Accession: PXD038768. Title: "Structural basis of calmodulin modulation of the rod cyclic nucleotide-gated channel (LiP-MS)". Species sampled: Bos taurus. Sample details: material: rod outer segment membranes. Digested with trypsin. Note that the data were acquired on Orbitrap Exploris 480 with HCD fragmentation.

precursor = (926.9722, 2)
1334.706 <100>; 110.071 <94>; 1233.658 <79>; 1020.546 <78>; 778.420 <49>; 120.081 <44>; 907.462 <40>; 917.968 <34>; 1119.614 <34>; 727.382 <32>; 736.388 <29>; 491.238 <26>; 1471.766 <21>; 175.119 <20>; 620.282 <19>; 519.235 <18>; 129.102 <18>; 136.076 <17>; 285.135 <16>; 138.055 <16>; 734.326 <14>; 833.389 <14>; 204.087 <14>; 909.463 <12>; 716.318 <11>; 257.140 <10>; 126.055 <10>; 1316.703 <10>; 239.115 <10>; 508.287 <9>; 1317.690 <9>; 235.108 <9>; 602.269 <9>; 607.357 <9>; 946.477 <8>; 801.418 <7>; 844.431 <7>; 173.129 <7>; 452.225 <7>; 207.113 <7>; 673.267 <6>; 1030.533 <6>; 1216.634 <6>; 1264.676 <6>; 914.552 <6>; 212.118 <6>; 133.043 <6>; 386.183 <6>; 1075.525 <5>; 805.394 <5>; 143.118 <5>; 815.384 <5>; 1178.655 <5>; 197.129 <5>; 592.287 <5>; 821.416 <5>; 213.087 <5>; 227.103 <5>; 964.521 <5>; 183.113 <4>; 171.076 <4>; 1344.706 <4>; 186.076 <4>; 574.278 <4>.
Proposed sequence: FSFHTNVLEGNVGYLR (confidence 99%)
Calculated monoisotopic mass: 1851.9268 Da
Error: +1.7 ppm
Bond coverage: 11 of 15
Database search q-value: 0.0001
Precursor neutral mass: 1851.930 Da
Order not fixed by the main ion series: F1-S2, G10-N11, G13-L15
Peak labels:
110.07,imm H
120.08,imm F
136.08,imm Y
175.12,y1+
207.11,a2+
235.11,b2+
239.12,internal HT
257.14,internal FH-CO
285.14,internal FH
386.18,internal FHT
452.23,internal HTNV
491.24,a4+
508.29,y4+
519.24,b4+
592.29,a5+
602.27,b5-H2O+
607.36,y5+
620.28,b5+
716.32,b6-H2O+
727.38,y13-H2O++
734.33,b6+
736.39,y13++
778.42,y7+
805.39,a7+
815.38,b7-H2O+
833.39,b7+
844.43,y15-H2O++
907.46,y8+
917.97,parent-H2O++
946.48,b8+
1020.55,y9+
1075.53,b9+
1119.61,y10+
1216.63,y11-NH3+
1233.66,y11+
1316.70,y12-H2O+
1317.69,y12-NH3+
1334.71,y12+
1471.77,y13+